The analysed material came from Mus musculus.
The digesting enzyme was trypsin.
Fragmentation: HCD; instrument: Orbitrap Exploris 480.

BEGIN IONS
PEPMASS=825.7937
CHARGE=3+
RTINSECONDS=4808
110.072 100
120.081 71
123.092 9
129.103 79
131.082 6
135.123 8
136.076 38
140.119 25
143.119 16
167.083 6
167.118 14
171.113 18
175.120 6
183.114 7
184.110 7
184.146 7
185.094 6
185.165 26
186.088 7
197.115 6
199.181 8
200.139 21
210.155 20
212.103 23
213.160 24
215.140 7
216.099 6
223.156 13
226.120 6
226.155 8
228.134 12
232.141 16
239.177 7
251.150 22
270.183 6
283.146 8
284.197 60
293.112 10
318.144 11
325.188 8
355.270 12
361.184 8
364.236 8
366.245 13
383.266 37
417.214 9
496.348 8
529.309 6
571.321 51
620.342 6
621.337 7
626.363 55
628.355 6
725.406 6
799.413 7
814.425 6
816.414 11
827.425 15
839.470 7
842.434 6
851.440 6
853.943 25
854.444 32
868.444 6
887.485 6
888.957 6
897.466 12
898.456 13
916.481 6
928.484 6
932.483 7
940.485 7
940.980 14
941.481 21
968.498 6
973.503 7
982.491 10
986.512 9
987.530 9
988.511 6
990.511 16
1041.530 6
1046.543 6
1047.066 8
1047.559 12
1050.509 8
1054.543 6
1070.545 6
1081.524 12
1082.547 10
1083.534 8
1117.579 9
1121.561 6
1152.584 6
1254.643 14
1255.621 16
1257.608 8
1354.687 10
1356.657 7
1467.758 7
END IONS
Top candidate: GLIVIVSSPGGLQHMFNVPYGVGK(+6)
Match probability: 90%
PTMs: a heavy SILAC label on K24; Calculated mass: 2474.3451 Da; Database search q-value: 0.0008; Organism: Mus musculus; Measured neutral mass: 2474.359 Da; Residues whose order the peaks leave open: G1-L2, P9-Q13, M15-F16, N17-V18, G21-V22, G23-K24
Peak labels: y2 210.155, y4 366.245, y5 529.309, y6 626.363, y8 839.470, y10 1117.579, y11 1254.643, y16²⁺ 853.943, y17²⁺ 897.466, y18²⁺ 940.980, y19²⁺ 990.511, b2 171.113, b3 284.197, b4 383.266, b5 496.348, y1-H2O 135.123, a2 143.119, a4 355.270, int. PGG 212.103, int. GGL 228.134, int. PYG 318.144, int. PGGL 325.188, int. VPYG 417.214, imm(H) 110.072, imm(F) 120.081, imm(Y) 136.076, y16²⁺ M+1 854.444, y18²⁺ M+1 941.481